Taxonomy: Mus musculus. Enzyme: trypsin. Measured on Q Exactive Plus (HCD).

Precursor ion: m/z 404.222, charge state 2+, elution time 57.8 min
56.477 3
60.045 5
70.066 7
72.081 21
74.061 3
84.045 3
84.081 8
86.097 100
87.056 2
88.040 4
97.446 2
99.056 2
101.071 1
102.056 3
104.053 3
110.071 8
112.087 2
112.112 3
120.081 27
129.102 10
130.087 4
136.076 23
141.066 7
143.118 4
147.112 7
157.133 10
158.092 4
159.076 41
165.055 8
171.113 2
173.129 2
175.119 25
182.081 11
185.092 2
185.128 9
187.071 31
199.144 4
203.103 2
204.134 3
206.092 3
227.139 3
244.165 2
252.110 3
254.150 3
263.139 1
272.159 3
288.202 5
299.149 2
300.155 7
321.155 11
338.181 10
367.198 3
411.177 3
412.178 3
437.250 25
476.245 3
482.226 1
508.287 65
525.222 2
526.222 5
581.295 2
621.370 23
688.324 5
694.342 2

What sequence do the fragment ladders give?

With m/z 404.222 and charge 2+, the precursor has a neutral mass of 806.429 Da.

y ions in order from the C-terminus, measured from water plus a proton (19.018):
y1 175.119: +156.101 = R
y2 338.181: +163.062 = Y
y3 437.250: +99.069 = V
y4 508.287: +71.037 = A
y5 621.370: +113.083 = L/I
How far from the last y ion to MH+? 186.07 = perhaps W, or A + D, or E + G (order unknown)

The b ions, taken from the N-terminus, build up from a proton (1.007):
b? 187.071: +186.064 = perhaps W, or A + D, or E + G (order unknown)
b? 300.155: +113.084 = L/I

From these steps alone: [gap 186.064]LAVYR. L = Leu or Ile.

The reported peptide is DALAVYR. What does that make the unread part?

DA accounts for the 186.064 gap (calc. 186.064).
Its calculated mass is 806.429 Da, and the precursor gives 806.429.

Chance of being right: 98%
Fragment ions: 175.119 [y(1)], 338.181 [y(2)], 437.250 [y(3)], 508.287 [y(4)], 621.370 [y(5)], 187.071 [b(2)], 300.155 [b(3)], 158.092 [y(1)-NH3], 321.155 [y(2)-NH3], 88.040 [a(1)], 159.076 [a(2)], 272.159 [a(3)], 143.118 [int. AV-CO], 157.133 [int. AL-CO], 171.113 [int. AV], 185.128 [int. AL], 263.139 [int. VY], 72.081 [imm V], 86.097 [imm L/I], 112.087 [imm R-NH3], 136.076 [imm Y]